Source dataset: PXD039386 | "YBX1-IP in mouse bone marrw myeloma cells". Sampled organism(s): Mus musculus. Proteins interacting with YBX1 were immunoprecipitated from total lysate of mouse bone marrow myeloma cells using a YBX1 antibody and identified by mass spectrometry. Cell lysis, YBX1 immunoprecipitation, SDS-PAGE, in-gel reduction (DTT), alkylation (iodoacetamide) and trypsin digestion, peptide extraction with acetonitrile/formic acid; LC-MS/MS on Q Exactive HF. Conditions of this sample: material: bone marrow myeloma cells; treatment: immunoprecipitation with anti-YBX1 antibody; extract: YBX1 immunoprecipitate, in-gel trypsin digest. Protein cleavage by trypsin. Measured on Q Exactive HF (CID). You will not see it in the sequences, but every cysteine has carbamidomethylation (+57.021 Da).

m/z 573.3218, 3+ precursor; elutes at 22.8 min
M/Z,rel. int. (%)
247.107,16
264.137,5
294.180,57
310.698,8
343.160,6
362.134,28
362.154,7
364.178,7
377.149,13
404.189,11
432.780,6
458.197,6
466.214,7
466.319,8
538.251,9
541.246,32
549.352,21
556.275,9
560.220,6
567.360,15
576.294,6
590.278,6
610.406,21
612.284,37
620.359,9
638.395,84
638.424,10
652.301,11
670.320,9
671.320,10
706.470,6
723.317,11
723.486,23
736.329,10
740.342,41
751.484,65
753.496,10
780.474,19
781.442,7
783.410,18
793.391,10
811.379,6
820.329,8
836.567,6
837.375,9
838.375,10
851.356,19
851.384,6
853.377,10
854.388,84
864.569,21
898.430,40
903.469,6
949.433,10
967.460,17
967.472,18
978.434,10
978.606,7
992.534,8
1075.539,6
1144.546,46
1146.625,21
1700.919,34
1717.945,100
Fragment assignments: y3 +NDR (404.189), y4 +H (541.246), y5 +A (612.284), y6 +Q (740.342), y7 +N (854.388), y8 +L (967.472), y10^2 +AL (576.294), b4 (466.319), b5 +T (567.360), b6 +A (638.395), b7 +L (751.484), b8 +L (864.569), b8^2 (432.780), b9 +N (978.606), y6-NH3 (723.317), y7-NH3 (837.375), b5-H2O (549.352), b6-H2O^2 (310.698), a6 (610.406), a7 (723.486), a8 (836.567), parent (1717.945)
Leading candidate: RVPLTALLNQAHNDR, probability 99%
Mods: none
Calculated mass: 1716.9383 Da
Precursor mass error: +3.0 ppm
Backbone bonds with an ion: 9 of 14
Protein: TRIO and F-actin-binding protein (Triobp, Q99KW3)
Residues: 1693-1707
Organism: Mus musculus
Order not shown by the fragments: R1-L4, N13-R15